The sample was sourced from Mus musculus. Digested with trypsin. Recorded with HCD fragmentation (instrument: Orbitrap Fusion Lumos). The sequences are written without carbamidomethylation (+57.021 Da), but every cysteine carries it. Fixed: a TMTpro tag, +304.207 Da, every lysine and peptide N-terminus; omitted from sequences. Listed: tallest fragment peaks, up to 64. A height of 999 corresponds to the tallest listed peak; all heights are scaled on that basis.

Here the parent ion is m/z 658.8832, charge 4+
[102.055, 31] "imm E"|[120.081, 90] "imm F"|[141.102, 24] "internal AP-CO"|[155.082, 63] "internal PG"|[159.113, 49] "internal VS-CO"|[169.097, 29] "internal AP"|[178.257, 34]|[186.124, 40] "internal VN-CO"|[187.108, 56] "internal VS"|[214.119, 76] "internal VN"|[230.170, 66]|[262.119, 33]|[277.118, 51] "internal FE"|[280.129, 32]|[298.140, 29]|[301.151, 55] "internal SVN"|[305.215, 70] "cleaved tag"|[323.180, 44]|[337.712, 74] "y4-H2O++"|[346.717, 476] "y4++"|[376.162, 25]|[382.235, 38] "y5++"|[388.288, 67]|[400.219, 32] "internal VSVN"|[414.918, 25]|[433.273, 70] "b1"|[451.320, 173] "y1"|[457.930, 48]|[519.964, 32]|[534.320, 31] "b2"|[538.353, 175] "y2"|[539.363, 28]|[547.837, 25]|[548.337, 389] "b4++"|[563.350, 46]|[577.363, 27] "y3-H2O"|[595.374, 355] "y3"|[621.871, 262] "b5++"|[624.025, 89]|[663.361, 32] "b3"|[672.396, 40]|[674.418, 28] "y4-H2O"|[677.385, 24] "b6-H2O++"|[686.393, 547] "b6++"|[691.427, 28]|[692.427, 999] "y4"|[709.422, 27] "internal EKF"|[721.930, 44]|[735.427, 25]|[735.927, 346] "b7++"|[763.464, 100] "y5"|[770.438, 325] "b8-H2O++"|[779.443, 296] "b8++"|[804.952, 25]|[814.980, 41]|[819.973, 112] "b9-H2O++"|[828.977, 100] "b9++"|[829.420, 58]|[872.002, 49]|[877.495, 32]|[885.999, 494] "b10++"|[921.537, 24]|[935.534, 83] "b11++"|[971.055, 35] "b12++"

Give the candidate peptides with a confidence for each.
QTEKFEVSVNVAPGSK
Conf.: high